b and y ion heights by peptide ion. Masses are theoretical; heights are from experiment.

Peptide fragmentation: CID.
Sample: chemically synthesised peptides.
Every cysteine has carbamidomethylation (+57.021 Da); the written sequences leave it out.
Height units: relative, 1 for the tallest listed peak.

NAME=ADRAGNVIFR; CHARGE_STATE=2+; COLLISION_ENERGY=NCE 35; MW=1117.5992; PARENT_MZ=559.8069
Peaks
(175.119 0.035) "y1"
(187.071 0.007) "b2"
(293.141 0.002) "b6^2"
(322.187 0.028) "y2"
(343.172 0.037) "b3"
(353.206 0.004) "y6^2"
(399.217 0.001) "b8^2"
(414.210 0.010) "b4"
(435.271 0.033) "y3"
(466.775 1.000) "y8^2"
(471.231 0.017) "b5"
(524.288 0.009) "y9^2"
(534.340 0.032) "y4"
(585.274 0.019) "b6"
(648.383 0.013) "y5"
(684.342 0.050) "b7"
(705.404 0.067) "y6"
(776.441 0.128) "y7"
(797.426 0.092) "b8"
(932.542 0.001) "y8"
(944.495 0.095) "b9"
(1047.569 0.001) "y9"

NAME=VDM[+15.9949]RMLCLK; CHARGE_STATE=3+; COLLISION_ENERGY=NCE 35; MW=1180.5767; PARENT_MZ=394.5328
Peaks
(147.113 0.006) "y1"
(215.103 0.047) "b2"
(259.623 0.007) "b4^2"
(260.197 0.005) "y2"
(267.159 0.004) "y4^2"
(325.143 0.009) "b5^2"
(332.680 0.008) "y5^2"
(362.138 0.007) "b3"
(381.685 0.017) "b6^2"
(410.730 0.014) "y6^2"
(420.228 0.024) "y3"
(461.701 0.009) "b7^2"
(484.248 0.283) "y7^2"
(518.239 0.010) "b4"
(518.243 0.010) "b8^2"
(533.312 0.060) "y4"
(541.761 1.000) "y8^2"
(649.280 0.003) "b5"
(664.352 0.005) "y5"
(762.364 0.001) "b6"
(922.394 0.001) "b7"

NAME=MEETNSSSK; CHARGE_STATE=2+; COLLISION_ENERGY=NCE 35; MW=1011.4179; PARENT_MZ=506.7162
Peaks
(147.113 0.043) "y1"
(234.145 0.045) "y2"
(261.090 0.225) "b2"
(312.153 0.009) "y6^2"
(321.177 0.008) "y3"
(376.675 0.065) "y7^2"
(390.133 0.032) "b3"
(408.209 0.010) "y4"
(491.181 0.328) "b4"
(522.252 0.032) "y5"
(605.224 0.012) "b5"
(623.299 0.021) "y6"
(692.256 0.007) "b6"
(752.342 1.000) "y7"
(779.288 0.010) "b7"
(866.320 0.094) "b8"
(881.385 0.019) "y8"

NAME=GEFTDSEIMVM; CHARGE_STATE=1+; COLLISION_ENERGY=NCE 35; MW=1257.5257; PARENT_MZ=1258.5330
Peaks
(435.187 0.003) "b4"
(493.251 0.001) "y4"
(550.214 0.015) "b5"
(622.294 0.009) "y5"
(637.246 0.016) "b6"
(709.326 0.006) "y6"
(766.289 0.046) "b7"
(824.353 0.016) "y7"
(879.373 0.188) "b8"
(925.401 0.002) "y8"
(1010.414 0.304) "b9"
(1072.469 0.002) "y9"
(1109.482 1.000) "b10"
(1201.512 0.003) "y10"

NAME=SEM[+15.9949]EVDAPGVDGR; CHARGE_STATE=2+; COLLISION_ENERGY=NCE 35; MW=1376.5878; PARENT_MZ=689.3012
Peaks
(217.082 0.004) "b2"
(232.140 0.047) "y2"
(336.177 0.001) "y7^2"
(347.167 0.132) "y3"
(364.117 0.037) "b3"
(393.691 0.001) "y8^2"
(443.225 0.002) "y9^2"
(446.236 0.011) "y4"
(493.160 0.100) "b4"
(503.257 0.045) "y5"
(581.264 0.229) "y11^2"
(592.228 0.322) "b5"
(600.310 1.000) "y6"
(671.347 0.450) "y7"
(707.255 0.163) "b6"
(778.292 0.472) "b7"
(786.374 0.825) "y8"
(875.345 0.018) "b8"
(885.442 0.152) "y9"
(932.367 0.010) "b9"
(1014.485 0.109) "y10"
(1031.435 0.155) "b10"
(1146.462 0.045) "b11"
(1161.521 0.014) "y11"
(1203.483 0.007) "b12"

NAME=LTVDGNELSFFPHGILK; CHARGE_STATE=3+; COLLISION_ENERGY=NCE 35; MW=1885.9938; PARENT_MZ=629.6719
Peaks
(187.144 0.097) "y3^2"
(215.139 0.299) "b2"
(260.197 0.029) "y2"
(284.184 0.029) "y5^2"
(314.207 0.009) "b3"
(332.711 0.050) "y6^2"
(373.281 0.008) "y3"
(406.245 0.061) "y7^2"
(429.234 0.091) "b4"
(430.302 0.063) "y4"
(479.779 0.071) "y8^2"
(486.256 0.009) "b5"
(523.295 0.113) "y9^2"
(567.361 0.026) "y5"
(579.837 0.066) "y10^2"
(600.299 0.010) "b6"
(644.358 0.047) "y11^2"
(664.414 0.385) "y6"
(701.380 0.092) "y12^2"
(729.341 0.021) "b7"
(729.357 0.021) "b13^2"
(729.891 0.780) "y13^2"
(757.867 0.008) "b14^2"
(811.482 0.141) "y7"
(814.409 0.036) "b15^2"
(842.425 0.010) "b8"
(870.951 0.009) "b16^2"
(887.462 1.000) "y16^2"
(929.457 0.010) "b9"
(958.551 0.078) "y8"
(1045.583 0.133) "y9"
(1076.526 0.035) "b10"
(1158.667 0.030) "y10"
(1223.594 0.005) "b11"
(1287.710 0.003) "y11"
(1401.753 0.001) "y12"
(1458.774 0.001) "y13"
(1514.727 0.001) "b14"
(1573.801 0.001) "y14"
(1627.812 0.001) "b15"

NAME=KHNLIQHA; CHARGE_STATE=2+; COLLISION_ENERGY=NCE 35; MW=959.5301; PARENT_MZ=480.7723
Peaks
(227.114 0.151) "y2"
(247.148 0.032) "b4^2"
(266.161 0.040) "b2"
(291.174 0.004) "y5^2"
(303.690 0.010) "b5^2"
(348.195 0.045) "y6^2"
(355.172 0.137) "y3"
(380.204 0.041) "b3"
(416.725 1.000) "y7^2"
(436.248 0.802) "b7^2"
(468.257 0.172) "y4"
(493.288 0.038) "b4"
(581.341 0.066) "y5"
(606.372 0.122) "b5"
(695.383 0.143) "y6"
(734.431 0.101) "b6"
(832.442 0.193) "y7"
(871.490 0.056) "b7"

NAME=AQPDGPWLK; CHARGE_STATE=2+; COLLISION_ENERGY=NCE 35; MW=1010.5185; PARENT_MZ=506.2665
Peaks
(147.113 0.001) "y1"
(200.103 0.277) "b2"
(260.197 0.006) "y2"
(272.168 0.002) "y4^2"
(297.156 0.002) "b3"
(300.679 0.001) "y5^2"
(358.192 0.001) "y6^2"
(406.719 0.177) "y7^2"
(412.183 0.004) "b4"
(446.276 0.003) "y3"
(469.204 0.002) "b5"
(543.329 0.004) "y4"
(600.350 0.013) "y5"
(715.377 0.005) "y6"
(752.336 0.002) "b7"
(812.430 1.000) "y7"
(865.420 0.005) "b8"

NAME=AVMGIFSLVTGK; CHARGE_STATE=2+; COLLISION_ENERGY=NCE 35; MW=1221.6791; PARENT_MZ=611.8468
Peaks
(204.134 0.055) "y2"
(302.153 0.078) "b3"
(305.182 0.262) "y3"
(359.175 0.147) "b4"
(376.221 0.027) "y7^2"
(404.250 0.284) "y4"
(432.763 0.018) "y8^2"
(461.274 0.053) "y9^2"
(472.259 0.546) "b5"
(517.334 0.217) "y5"
(526.794 0.838) "y10^2"
(576.328 0.117) "y11^2"
(604.366 0.413) "y6"
(619.327 0.078) "b6"
(706.359 0.119) "b7"
(751.435 1.000) "y7"
(819.443 0.155) "b8"
(864.519 0.140) "y8"
(918.512 0.304) "b9"
(921.540 0.487) "y9"
(1019.559 0.174) "b10"
(1052.581 0.428) "y10"
(1076.581 0.076) "b11"
(1151.649 0.002) "y11"

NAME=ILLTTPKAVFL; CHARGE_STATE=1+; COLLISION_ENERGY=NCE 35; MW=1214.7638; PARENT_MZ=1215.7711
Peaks
(378.239 0.003) "y3"
(542.355 0.031) "b5"
(577.371 0.023) "y5"
(639.408 0.003) "b6"
(674.424 0.526) "y6"
(767.503 0.043) "b7"
(775.471 0.085) "y7"
(838.540 0.339) "b8"
(876.519 0.062) "y8"
(937.608 1.000) "b9"
(989.603 0.096) "y9"
(1084.677 0.410) "b10"
(1102.687 0.054) "y10"

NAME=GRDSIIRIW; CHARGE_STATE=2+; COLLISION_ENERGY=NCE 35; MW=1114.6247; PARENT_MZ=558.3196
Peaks
(205.097 0.153) "y1"
(214.130 0.095) "b2"
(265.140 0.006) "b5^2"
(294.187 0.022) "y4^2"
(318.181 0.085) "y2"
(329.157 0.258) "b3"
(394.245 0.010) "y6^2"
(399.733 1.000) "b7^2"
(416.189 0.051) "b4"
(456.275 0.223) "b8^2"
(474.282 0.185) "y3"
(529.273 0.273) "b5"
(587.366 0.253) "y4"
(642.357 0.189) "b6"
(700.450 0.119) "y5"
(787.482 0.485) "y6"
(798.458 0.038) "b7"
(902.509 0.355) "y7"
(911.542 0.060) "b8"
(1058.611 0.001) "y8"

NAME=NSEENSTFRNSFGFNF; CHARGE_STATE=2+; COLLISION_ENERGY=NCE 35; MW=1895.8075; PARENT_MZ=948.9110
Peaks
(280.129 0.073) "y2"
(331.125 0.024) "b3"
(427.198 0.075) "y3"
(460.167 0.065) "b4"
(484.219 0.119) "y4"
(494.735 0.010) "y8^2"
(533.233 0.014) "b9^2"
(568.270 0.024) "y9^2"
(574.210 0.108) "b5"
(590.255 0.007) "b10^2"
(631.287 0.206) "y5"
(661.242 0.055) "b6"
(662.309 0.026) "y11^2"
(707.305 0.027) "b12^2"
(718.320 0.172) "y6"
(719.331 0.096) "y12^2"
(735.816 0.137) "b13^2"
(762.290 0.053) "b7"
(783.852 0.144) "y13^2"
(809.350 0.427) "b14^2"
(832.362 0.222) "y7"
(848.374 0.407) "y14^2"
(866.372 1.000) "b15^2"
(891.890 0.280) "y15^2"
(909.358 0.172) "b8"
(988.464 0.316) "y8"
(1065.460 0.314) "b9"
(1135.532 0.178) "y9"
(1179.503 0.190) "b10"
(1236.580 0.119) "y10"
(1266.535 0.318) "b11"
(1323.612 0.127) "y11"
(1413.603 0.641) "b12"
(1437.655 0.087) "y12"
(1470.624 0.154) "b13"
(1566.697 0.057) "y13"
(1617.693 0.315) "b14"
(1695.740 0.013) "y14"

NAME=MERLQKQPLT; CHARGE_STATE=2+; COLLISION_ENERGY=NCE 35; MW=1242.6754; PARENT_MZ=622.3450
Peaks
(233.150 0.046) "y2"
(261.090 0.004) "b2"
(330.202 0.260) "y3"
(393.718 0.057) "b6^2"
(414.253 0.010) "y7^2"
(417.191 0.056) "b3"
(458.261 0.129) "y4"
(492.303 0.222) "y8^2"
(506.274 0.073) "b8^2"
(530.276 0.122) "b4"
(562.816 1.000) "b9^2"
(586.356 0.191) "y5"
(658.334 0.259) "b5"
(714.414 0.022) "y6"
(786.429 0.369) "b6"
(827.499 0.058) "y7"
(914.488 0.883) "b7"
(983.600 0.005) "y8"
(1011.540 0.006) "b8"
(1124.625 0.006) "b9"

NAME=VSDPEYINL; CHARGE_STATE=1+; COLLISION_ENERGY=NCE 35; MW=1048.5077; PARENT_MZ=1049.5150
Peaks
(302.135 0.001) "b3"
(359.229 0.002) "y3"
(399.187 0.001) "b4"
(522.292 0.018) "y4"
(528.230 0.022) "b5"
(651.335 0.003) "y5"
(691.293 0.214) "b6"
(748.388 0.280) "y6"
(804.377 1.000) "b7"
(863.415 0.060) "y7"
(918.420 0.290) "b8"
(950.447 0.006) "y8"